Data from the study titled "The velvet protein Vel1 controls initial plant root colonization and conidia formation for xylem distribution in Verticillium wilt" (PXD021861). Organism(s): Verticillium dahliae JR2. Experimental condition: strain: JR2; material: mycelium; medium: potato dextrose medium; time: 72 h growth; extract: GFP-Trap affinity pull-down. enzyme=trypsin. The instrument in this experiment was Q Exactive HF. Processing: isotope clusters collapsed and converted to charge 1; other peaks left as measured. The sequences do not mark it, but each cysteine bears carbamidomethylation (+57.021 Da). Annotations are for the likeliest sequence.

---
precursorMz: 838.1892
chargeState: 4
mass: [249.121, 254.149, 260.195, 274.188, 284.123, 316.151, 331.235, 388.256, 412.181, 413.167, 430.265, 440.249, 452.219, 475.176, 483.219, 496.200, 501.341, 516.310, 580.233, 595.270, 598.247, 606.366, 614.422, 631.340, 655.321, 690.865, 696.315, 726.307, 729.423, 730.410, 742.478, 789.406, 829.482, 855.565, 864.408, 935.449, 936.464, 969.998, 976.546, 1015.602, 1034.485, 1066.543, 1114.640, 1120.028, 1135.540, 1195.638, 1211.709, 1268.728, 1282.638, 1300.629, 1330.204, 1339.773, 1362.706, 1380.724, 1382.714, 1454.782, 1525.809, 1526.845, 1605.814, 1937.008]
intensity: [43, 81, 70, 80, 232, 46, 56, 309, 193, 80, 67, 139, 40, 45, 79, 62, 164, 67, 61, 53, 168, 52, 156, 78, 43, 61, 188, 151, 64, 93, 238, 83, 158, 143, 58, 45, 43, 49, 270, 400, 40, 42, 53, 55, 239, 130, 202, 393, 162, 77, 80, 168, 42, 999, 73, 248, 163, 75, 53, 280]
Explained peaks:
- 260.195: y2 +LK
- 331.235: y3 +A
- 388.256: y4 +G
- 501.341: y5 +L
- 614.422: y6 +L
- 742.478: y7 +Q
- 855.565: y8 +L
- 1015.602: y9 +C
- 1211.709: y11 +PV
- 606.366: y11^2
- 1268.728: y12 +G
- 1339.773: y13 +A
- 1454.782: y14 +D
- 1937.008: y19
- 440.249: b5
- 1300.629: b13
- 254.149: b3-H2O
- 935.449: b10-H2O
- 1282.638: b13-H2O
- 249.121: internal-TF
- 284.123: internal-PGE
- 412.181: internal-PDAQ
- 413.167: internal-PGEE
- 483.219: internal-PDAQA
- 598.247: internal-PDAQAD
ID: LSAPAPGEETVTFIPDAQADAGPVCLQLLGALK [very likely]
Bonds covered: 15 of 32; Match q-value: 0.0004; From protein: Branched-chain-amino-acid aminotransferase (BJF96_g6365, A0A444RRT8); Protein's organism: Verticillium dahliae; Order not fixed by the main ion series: L1-A5, P6-F13, P15-A19, P23-V24, L32-K33